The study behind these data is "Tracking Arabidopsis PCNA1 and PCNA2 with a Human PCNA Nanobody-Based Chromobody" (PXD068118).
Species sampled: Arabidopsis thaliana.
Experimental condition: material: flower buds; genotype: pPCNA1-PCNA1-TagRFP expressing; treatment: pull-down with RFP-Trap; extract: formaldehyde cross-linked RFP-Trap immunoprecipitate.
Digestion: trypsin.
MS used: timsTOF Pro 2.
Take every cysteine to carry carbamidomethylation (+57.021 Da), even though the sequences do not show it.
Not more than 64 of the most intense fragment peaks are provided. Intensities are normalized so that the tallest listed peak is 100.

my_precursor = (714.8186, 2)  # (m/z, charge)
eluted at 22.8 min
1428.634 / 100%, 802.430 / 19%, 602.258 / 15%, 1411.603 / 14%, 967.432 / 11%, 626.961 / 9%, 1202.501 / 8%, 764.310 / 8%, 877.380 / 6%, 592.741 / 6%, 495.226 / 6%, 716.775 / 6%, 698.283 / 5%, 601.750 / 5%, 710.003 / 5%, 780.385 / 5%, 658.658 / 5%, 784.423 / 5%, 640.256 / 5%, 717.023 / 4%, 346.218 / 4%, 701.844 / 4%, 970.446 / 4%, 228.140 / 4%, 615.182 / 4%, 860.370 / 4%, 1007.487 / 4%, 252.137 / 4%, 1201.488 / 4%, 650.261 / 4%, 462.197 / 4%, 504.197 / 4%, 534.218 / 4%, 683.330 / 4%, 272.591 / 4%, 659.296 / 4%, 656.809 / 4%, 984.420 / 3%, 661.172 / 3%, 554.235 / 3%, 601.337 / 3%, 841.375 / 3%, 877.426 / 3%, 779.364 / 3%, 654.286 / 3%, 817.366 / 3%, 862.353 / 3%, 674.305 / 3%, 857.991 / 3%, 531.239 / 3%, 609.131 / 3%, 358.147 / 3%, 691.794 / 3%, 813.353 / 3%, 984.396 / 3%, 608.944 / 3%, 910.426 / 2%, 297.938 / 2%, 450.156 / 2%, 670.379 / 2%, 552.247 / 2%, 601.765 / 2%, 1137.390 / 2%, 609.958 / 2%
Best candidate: NLSM(ox)GMNLGNM(ox)SK
Chance of being right: 99%
Mods: oxidation on M4 and oxidation on M11
Calculated monoisotopic mass: 1427.6207 Da
Error: +1.4 ppm
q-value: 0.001
Order taken from the database: N1-L2, S3-M4, N10-K13
Assigned peaks: 967.432 (y9) | 764.310 (b7) | 877.380 (b8) | 592.741 (y11-NH3^2) | 495.226 (y4) | 860.370 (b8-NH3) | 1201.488 (y11) | 650.261 (b6) | 462.197 (b4) | 779.364 (y7) | 910.426 (y8) | 552.247 (y5)